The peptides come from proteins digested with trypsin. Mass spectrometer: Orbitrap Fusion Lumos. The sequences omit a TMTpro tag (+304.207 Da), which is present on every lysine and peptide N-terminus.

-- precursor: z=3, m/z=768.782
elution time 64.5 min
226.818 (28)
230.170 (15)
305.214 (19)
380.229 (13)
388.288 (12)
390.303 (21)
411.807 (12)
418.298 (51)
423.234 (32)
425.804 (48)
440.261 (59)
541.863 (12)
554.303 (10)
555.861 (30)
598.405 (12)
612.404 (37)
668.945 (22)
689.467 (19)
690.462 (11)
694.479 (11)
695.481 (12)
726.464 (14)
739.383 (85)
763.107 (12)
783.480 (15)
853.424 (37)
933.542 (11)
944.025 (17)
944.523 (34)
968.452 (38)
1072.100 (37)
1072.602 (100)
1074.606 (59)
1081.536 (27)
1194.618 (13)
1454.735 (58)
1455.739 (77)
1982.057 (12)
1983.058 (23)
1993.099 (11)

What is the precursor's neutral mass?
(m/z − 1.00728) × 3 = 2303.324 Da.

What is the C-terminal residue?
Arginine, symbol R.

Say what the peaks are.
tag ion: 305.214
a1: 390.303
b1: 418.298
y4-NH3: 423.234
b2 2+: 425.804
y4: 440.261
y5: 554.303
b4 2+: 555.861
b5 2+: 612.404
b6 2+: 668.945
b7 2+: 726.464
y7: 739.383
precursor-NH3 3+: 763.107
b8 2+: 783.480
y8: 853.424
y14 2+: 944.025
y14 2+ M+1: 944.523
y9: 968.452
y10: 1081.536
y11: 1194.618
y13: 1454.735
y13 M+1: 1455.739

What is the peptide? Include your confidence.
IKPYLLN(deam)NGQNPPAR - 98%

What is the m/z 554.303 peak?
The m/z 554.303 peak is y5, meaning the last 5 residues (NPPAR), charge 1+.